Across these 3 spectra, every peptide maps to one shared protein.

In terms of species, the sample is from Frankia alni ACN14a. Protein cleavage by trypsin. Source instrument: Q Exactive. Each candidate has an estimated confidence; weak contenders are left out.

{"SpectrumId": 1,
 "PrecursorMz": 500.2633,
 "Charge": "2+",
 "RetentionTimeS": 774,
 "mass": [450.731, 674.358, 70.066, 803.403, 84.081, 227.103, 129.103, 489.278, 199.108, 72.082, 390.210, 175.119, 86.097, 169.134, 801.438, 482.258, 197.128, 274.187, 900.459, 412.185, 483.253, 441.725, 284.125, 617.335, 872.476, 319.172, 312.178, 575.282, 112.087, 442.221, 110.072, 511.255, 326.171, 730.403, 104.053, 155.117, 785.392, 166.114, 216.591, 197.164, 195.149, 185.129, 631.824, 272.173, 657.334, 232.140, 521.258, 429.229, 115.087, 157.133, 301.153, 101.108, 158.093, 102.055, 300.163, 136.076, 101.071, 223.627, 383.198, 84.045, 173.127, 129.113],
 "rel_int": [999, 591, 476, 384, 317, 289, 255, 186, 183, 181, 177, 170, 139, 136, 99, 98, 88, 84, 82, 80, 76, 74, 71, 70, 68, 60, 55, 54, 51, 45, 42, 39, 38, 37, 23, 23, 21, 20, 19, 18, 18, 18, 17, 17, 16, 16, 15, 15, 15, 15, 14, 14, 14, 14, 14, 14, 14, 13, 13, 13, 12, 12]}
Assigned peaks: 175.12 y1 +R | 232.14 y2 +G | 319.17 y3 +S | 390.21 y4 +A | 489.28 y5 +V | 617.34 y6 +Q | 674.36 y7 +G | 803.40 y8 +E | 900.46 y9 +P | 450.73 y9 2+ | 197.13 b2 +VP | 326.17 b3 +E | 511.26 b5 +GQ | 158.09 y1-NH3 | 300.16 y6-H2O 2+ | 657.33 y7-NH3 | 785.39 y8-H2O | 441.73 y9-H2O 2+ | 442.22 y9-NH3 2+ | 169.13 a2 | 483.25 a5 | 199.11 int(PE-CO) | 227.10 int(PE) | 284.13 int(PEG) | 412.19 int(PEGQ) | 70.07 Imm-P | 72.08 Imm-V | 84.05 Imm-E-H2O | 101.07 Imm-Q | 102.06 Imm-E | 112.09 Imm-R-NH3 | 129.11 Imm-R
Peptide call: VPEGQVASGR (firm, 99%)

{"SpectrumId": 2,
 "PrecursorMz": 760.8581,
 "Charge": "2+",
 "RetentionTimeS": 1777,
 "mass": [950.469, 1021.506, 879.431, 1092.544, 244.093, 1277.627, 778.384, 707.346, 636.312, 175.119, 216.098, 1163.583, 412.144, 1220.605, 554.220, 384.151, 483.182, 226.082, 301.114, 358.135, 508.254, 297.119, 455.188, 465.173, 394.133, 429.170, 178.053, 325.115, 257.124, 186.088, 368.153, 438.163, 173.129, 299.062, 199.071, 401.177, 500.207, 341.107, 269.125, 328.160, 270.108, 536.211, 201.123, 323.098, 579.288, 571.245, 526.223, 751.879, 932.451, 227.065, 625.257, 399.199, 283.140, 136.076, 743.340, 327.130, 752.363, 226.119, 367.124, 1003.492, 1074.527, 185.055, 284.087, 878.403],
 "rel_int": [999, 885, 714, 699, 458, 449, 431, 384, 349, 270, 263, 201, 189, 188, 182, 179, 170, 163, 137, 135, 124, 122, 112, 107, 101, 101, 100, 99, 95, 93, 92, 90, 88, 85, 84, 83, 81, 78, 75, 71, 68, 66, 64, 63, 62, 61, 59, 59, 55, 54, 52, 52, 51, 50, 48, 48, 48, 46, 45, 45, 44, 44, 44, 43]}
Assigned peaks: 175.12 y1 +R | 508.25 y4 +GFE | 579.29 y5 +A | 636.31 y6 +G | 707.35 y7 +A | 778.38 y8 +A | 879.43 y9 +T | 950.47 y10 +A | 1021.51 y11 +A | 1092.54 y12 +A | 1163.58 y13 +A | 1220.61 y14 +G | 1277.63 y15 +G | 244.09 b2 +NE | 301.11 b3 +G | 358.14 b4 +G | 429.17 b5 +A | 500.21 b6 +A | 571.25 b7 +A | 743.34 b9 +AT | 932.45 y10-H2O | 1003.49 y11-H2O | 1074.53 y12-H2O | 226.08 b2-H2O | 227.07 b2-NH3 | 284.09 b3-NH3 | 341.11 b4-NH3 | 412.14 b5-NH3 | 483.18 b6-NH3 | 554.22 b7-NH3 | 625.26 b8-NH3 | 216.10 a2 | 401.18 a5 | 186.09 int(GGA) | 257.12 int(GGAA)
Peptide call: NEGGAAAATAAGAGFER (firm, 99%)

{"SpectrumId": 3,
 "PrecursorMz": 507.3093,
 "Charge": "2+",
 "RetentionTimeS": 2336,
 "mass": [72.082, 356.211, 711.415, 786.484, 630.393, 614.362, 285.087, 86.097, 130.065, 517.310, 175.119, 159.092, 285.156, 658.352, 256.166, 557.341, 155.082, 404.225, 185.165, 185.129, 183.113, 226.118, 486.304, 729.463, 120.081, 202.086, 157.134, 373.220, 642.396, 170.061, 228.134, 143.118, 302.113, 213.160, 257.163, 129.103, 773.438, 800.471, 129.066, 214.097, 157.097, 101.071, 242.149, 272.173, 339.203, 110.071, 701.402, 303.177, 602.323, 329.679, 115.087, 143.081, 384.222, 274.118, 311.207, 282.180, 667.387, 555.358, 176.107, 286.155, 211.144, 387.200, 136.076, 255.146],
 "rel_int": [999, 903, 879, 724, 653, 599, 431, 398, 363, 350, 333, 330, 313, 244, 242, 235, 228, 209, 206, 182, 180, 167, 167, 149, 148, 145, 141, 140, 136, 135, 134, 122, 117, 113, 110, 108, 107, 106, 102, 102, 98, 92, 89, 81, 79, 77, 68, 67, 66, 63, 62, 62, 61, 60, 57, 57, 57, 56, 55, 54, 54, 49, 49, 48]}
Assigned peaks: 175.12 y1 +R | 303.18 y2 +Q | 404.23 y3 +T | 517.31 y4 +L | 630.39 y5 +L | 729.46 y6 +V | 786.48 y7 +G | 129.07 b2 +GA | 228.13 b3 +V | 285.16 b4 +G | 384.22 b5 +V | 286.16 y2-NH3 | 387.20 y3-NH3 | 101.07 a2 | 257.16 a4 | 256.17 int(VGV) | 72.08 Imm-V | 86.10 Imm-L/I
Peptide call: GAVGVLLTQR (firm, 99%)
Looks chimeric with: WDPGAITPR, 2+, precursor 506.76. Ions: 272.17 y2 | 302.11 b2 | 373.22 y3 | 486.30 y4 | 557.34 y5 | 614.36 y6 | 711.42 y7

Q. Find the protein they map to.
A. Penicillin-binding protein (FRAAL0627, Q0RT02).

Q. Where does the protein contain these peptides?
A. NEGGAAAATAAGAGFER (4-20), VPEGQVASGR (24-33), GAVGVLLTQR (362-371).

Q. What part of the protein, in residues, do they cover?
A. The peptides include 37 of the 391 residues of the protein (9%).